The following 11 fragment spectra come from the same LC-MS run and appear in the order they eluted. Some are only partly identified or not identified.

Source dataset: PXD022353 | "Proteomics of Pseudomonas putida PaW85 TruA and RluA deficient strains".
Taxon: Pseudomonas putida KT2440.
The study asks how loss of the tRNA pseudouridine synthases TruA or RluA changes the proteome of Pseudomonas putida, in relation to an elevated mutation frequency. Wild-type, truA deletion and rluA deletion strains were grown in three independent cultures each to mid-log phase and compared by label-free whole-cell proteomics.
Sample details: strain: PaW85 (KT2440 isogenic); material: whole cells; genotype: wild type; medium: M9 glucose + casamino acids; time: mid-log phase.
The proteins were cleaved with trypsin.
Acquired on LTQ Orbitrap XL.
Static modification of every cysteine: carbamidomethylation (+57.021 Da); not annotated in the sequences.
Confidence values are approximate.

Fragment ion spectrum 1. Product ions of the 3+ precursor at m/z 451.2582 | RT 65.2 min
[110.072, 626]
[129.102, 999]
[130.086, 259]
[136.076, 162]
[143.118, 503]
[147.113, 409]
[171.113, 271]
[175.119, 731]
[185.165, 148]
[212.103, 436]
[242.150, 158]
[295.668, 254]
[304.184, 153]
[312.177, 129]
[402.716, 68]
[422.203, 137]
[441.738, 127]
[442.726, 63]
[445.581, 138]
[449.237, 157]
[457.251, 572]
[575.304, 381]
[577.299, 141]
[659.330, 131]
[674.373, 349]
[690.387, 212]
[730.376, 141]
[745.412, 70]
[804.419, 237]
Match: KVIEHAVADLEK
Probability: 0.90
Modifications: none
Share of listed intensity explained: 48%
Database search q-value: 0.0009
Source protein: Large ribosomal subunit protein uL5 (rplE, Q88QM3)
Organism: Pseudomonas putida
Residues whose order the peaks leave open: K1-E4, A8-E11
Peak identities: 147.11 (y1); 575.30 (y5); 674.37 (y6); 745.41 (y7); 441.74 (y8++); 304.18 (b5++); 129.10 (y1-H2O); 130.09 (y1-NH3); 295.67 (b5-NH3++); 445.58 (precursor-NH3+++); 242.15 (internal-AVA); 110.07 (H immonium)

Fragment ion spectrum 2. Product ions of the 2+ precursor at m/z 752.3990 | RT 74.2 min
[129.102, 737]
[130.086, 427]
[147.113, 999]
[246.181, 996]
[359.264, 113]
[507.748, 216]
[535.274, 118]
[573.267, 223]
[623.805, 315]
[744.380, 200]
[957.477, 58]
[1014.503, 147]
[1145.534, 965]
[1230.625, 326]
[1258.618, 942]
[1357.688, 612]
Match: GSAQSLRQEGMIVK
Probability: 0.90
Modifications: none
Share of listed intensity explained: 91%
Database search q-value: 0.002
Source protein: Adenosylhomocysteinase (ahcY, A5WA09)
Organism: Pseudomonas putida
Residues whose order the peaks leave open: G1-E9
Peak identities: 147.11 (y1); 246.18 (y2); 359.26 (y3); 957.48 (b9); 1014.50 (b10); 507.75 (b10++); 1145.53 (b11); 573.27 (b11++); 1258.62 (b12); 1357.69 (b13); 129.10 (y1-H2O); 130.09 (y1-NH3); 1230.63 (a12)

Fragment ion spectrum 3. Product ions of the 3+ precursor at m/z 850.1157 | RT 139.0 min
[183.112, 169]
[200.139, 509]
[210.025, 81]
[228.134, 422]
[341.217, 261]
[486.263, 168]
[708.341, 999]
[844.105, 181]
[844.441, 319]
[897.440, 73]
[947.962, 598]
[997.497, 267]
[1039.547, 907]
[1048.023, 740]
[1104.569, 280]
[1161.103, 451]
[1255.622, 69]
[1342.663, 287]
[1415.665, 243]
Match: QVLLTVTGVSAHSSEPESGINPVAR
Probability: 0.90
Modifications: none
Share of listed intensity explained: 76%
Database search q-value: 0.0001
Source protein: Dipeptidase (PP_0203, Q88RC9)
Organism: Pseudomonas putida
Residues whose order the peaks leave open: Q1-V2, G8-H12, S14-E15, P16-R25
Peak identities: 1039.55 (y10); 1255.62 (y12); 1342.66 (y13); 897.44 (y18++); 947.96 (y19++); 997.50 (y20++); 1048.02 (y21++); 1104.57 (y22++); 1161.10 (y23++); 228.13 (b2); 341.22 (b3); 200.14 (a2); 844.11 (precursor-H2O+++); 844.44 (precursor-NH3+++)

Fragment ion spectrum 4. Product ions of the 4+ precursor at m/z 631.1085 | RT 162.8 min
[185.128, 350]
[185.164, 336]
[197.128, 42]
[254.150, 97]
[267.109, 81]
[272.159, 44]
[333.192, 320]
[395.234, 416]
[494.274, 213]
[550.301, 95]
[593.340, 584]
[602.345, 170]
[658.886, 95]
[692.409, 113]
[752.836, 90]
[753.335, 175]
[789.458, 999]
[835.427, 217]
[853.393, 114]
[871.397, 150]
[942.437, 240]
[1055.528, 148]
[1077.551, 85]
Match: VIEHAVADLEKITGQKPVVTFAR
Probability: 0.90
Modifications: none
Share of listed intensity explained: 69%
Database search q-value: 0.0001
Source protein: Large ribosomal subunit protein uL5 (rplE, Q88QM3)
Organism: Pseudomonas putida
Residues whose order the peaks leave open: V1-A5, V6-D8, L9-E10, T13-K16, T20-R23
Peak identities: 494.27 (y4); 593.34 (y5); 692.41 (y6); 789.46 (y7); 395.23 (y7++); 602.35 (y11++); 658.89 (y12++); 550.30 (b5); 835.43 (b8); 1077.55 (b10); 185.16 (a2); 197.13 (internal-PV); 254.15 (internal-ITG-H2O); 267.11 (internal-EH); 272.16 (internal-ITG)

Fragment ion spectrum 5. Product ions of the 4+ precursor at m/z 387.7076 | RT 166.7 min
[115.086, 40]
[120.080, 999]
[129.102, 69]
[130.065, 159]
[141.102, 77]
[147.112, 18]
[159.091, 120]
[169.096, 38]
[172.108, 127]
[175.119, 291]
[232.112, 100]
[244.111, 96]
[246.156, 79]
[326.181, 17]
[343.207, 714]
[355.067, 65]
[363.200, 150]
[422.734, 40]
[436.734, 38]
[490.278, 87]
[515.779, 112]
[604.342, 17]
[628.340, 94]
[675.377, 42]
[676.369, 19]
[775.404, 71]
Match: KRDLDFPWFPAR
Probability: 0.99
Modifications: none
Share of listed intensity explained: 75%
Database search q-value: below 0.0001
Source protein: aconitate hydratase (acnA-II, Q88KF4)
Organism: Pseudomonas putida
Residues whose order the peaks leave open: K1-D5
Peak identities: 175.12 (y1); 246.16 (y2); 343.21 (y3); 172.11 (y3++); 490.28 (y4); 628.34 (b5); 775.40 (b6); 436.73 (b7++); 326.18 (y3-NH3); 141.10 (internal-PA-CO); 169.10 (internal-PA); 120.08 (F immonium); 159.09 (W immonium)

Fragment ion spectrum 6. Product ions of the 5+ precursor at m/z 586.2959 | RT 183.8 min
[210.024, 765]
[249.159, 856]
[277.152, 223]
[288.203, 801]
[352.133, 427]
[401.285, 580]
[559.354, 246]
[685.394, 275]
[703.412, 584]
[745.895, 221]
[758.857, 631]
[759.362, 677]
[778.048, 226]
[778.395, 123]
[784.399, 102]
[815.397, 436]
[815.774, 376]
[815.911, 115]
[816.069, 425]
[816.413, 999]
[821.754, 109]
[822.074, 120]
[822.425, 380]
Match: GMYLLEEDTREAAHHVQLMGSGTILR
Probability: 0.60
Peak identities: 288.20 (y2); 401.29 (y3); 559.35 (y5); 703.41 (y7); 821.75 (y22+++); 352.13 (b3); 685.39 (y7-H2O)

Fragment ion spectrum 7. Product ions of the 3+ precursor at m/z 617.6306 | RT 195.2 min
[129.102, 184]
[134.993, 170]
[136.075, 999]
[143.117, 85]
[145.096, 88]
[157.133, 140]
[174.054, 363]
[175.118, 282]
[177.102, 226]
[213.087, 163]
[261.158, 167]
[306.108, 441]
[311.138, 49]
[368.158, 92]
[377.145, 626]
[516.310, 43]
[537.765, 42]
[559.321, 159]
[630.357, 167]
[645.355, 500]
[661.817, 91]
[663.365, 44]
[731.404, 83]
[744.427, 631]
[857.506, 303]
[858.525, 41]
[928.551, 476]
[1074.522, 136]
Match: GFYYFVPDMTAAQVNK
Probability: 0.90
Modifications: none
Share of listed intensity explained: 33%
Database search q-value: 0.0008
Source protein: Chromosome partitioning protein (PP_0694, Q88Q04)
Organism: Pseudomonas putida
Residues whose order the peaks leave open: G1-Y3, Y4-V6, P7-M9, A12-V14, N15-K16
Peak identities: 261.16 (y2); 559.32 (y5); 630.36 (y6); 731.40 (y7); 1074.52 (y10); 537.77 (y10++); 368.16 (b3); 129.10 (y1-H2O); 177.10 (a2); 136.08 (Y immonium)

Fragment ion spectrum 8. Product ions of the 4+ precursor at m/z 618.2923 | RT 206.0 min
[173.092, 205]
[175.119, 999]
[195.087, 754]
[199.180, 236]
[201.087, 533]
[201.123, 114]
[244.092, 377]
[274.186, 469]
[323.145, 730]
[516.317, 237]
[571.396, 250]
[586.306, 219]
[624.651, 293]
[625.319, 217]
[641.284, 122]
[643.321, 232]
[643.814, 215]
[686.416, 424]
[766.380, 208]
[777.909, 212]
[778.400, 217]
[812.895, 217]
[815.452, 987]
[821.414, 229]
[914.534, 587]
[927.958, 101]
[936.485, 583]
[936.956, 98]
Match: CDSDITHSPMFHQVEGLLIDR
Probability: 0.90
Modifications: only the fixed ones
Share of listed intensity explained: 40%
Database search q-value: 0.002
Source protein: Phenylalanine--tRNA ligase alpha subunit (pheS, Q88K23)
Organism: Pseudomonas putida
Residues whose order the peaks leave open: C1-H7, P9-Q13, G16-L17, L18-D20
Peak identities: 175.12 (y1); 516.32 (y4); 686.42 (y6); 815.45 (y7); 914.53 (y8); 777.91 (y13++); 821.41 (y14++); 812.90 (y14-NH3++); 641.28 (internal-PMFHQ)

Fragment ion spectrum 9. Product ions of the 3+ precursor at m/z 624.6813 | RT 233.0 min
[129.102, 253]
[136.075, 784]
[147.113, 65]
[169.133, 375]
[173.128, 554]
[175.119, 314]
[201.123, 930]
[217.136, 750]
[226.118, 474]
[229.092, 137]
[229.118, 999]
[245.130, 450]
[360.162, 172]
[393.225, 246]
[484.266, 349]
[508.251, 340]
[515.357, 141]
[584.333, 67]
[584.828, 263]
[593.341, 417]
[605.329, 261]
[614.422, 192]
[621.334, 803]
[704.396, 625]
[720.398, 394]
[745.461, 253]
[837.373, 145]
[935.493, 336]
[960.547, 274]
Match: VEMLLTPQNTMVALLAK
Probability: 0.99
Modifications: none
Share of listed intensity explained: 35%
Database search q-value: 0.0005
Source protein: OmpA family protein (PP_1128, Q88NS6)
Organism: Pseudomonas putida
Residues whose order the peaks leave open: V1-E2, L4-T6, P7-Q8, N9-T10, A13-A16
Peak identities: 147.11 (y1); 515.36 (y5); 614.42 (y6); 745.46 (y7); 960.55 (y9); 593.34 (y11++); 229.12 (b2); 360.16 (b3); 129.10 (y1-H2O); 584.33 (y11-H2O++); 584.83 (y11-NH3++); 201.12 (a2)
Likely also present: MIVAGFSAYSQVLDFAR (3+, m/z 625.65): 175.12 (y1); 245.13 (b2); 393.23 (y3); 508.25 (y4); 621.33 (y5); 720.40 (y6); 935.49 (y8)

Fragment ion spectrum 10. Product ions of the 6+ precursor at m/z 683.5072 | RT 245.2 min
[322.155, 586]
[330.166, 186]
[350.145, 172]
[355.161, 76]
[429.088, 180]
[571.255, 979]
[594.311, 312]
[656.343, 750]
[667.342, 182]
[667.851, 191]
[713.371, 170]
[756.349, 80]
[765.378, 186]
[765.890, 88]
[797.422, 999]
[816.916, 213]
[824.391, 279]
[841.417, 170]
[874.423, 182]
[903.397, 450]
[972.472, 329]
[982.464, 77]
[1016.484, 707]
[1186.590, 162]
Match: RGNDGALILTDLPFMAHATPEQAFANSATLMQAGAHMVK
Probability: 0.60
Peak identities: 713.37 (y7); 972.47 (y9); 1186.59 (y11); 765.38 (y15++); 874.42 (y17++); 571.26 (b6); 797.42 (b8); 330.17 (internal-LTD); 355.16 (internal-PEQ)

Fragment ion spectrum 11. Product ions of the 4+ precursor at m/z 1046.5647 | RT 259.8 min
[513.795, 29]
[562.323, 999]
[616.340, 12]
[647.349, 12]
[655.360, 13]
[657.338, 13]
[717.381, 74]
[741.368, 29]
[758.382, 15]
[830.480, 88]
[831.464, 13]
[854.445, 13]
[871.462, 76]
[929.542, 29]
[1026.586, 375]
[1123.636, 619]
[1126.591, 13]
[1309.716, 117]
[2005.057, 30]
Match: MNINATLIGQSVAFLIFVLFCMKYVWPPVITALQER
Probability: 0.90
Modifications: only the fixed ones
Share of listed intensity explained: 94%
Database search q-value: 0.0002
Source protein: ATP synthase subunit b (atpF, Q88BX0)
Organism: Pseudomonas putida
Residues whose order the peaks leave open: M1-L7, G9-V25, V29-I30, A32-E35
Peak identities: 616.34 (y5); 717.38 (y6); 929.54 (y8); 1026.59 (y9); 513.80 (y9++); 1123.64 (y10); 562.32 (y10++); 1309.72 (y11); 655.36 (y11++); 758.38 (b7); 871.46 (b8); 2005.06 (b35++); 854.45 (b8-NH3)